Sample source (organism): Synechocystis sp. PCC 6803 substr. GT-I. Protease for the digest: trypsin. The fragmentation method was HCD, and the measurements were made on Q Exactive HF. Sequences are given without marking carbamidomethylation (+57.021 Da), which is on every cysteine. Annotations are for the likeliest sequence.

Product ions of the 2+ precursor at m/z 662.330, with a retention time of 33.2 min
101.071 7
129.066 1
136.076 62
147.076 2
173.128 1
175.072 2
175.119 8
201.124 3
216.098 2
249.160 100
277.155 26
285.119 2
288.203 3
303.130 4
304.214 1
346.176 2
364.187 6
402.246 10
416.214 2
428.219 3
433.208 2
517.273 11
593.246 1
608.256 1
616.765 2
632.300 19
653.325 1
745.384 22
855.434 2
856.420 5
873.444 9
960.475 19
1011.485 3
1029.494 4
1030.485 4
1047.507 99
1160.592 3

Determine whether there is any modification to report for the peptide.
No, nothing to report.

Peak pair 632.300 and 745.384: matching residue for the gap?
The two peaks differ by 113.084; this matches leucine or isoleucine (L/I), residue mass 113.084.

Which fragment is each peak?
175.12 y1 | 288.20 y2 | 402.25 y3 | 517.27 y4 | 632.30 y5 | 745.38 y6 | 873.44 y7 | 960.48 y8 | 1047.51 y9 | 1160.59 y10 | 277.16 b2 | 364.19 b3 | 855.43 y7-H2O | 856.42 y7-NH3 | 428.22 y7-H2O++ | 1029.49 y9-H2O | 1030.49 y9-NH3 | 346.18 b3-H2O | 433.21 b4-H2O | 249.16 a2 | 653.33 precursor-H2O++ | 147.08 int SS-CO | 173.13 int IS-CO | 175.07 int SS | 201.12 int IS | 216.10 int SQ | 285.12 int SSQ-H2O | 303.13 int SSQ | 416.21 int ISSQ | 101.07 imm(Q) | 136.08 imm(Y)

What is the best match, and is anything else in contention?
#1 YISSQLDDNIR - 99%

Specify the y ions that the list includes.
y1, y2, y3, y4, y5, y6, y7, y8, y9 and y10.

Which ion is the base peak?
The peak at m/z 249.160 is assigned to a2, which represents the first 2 residues (YI), charge 1+, minus CO.

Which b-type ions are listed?
b2 and b3.

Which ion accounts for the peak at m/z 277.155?
The m/z 277.155 peak is b2, meaning the first 2 residues (YI), charge 1+.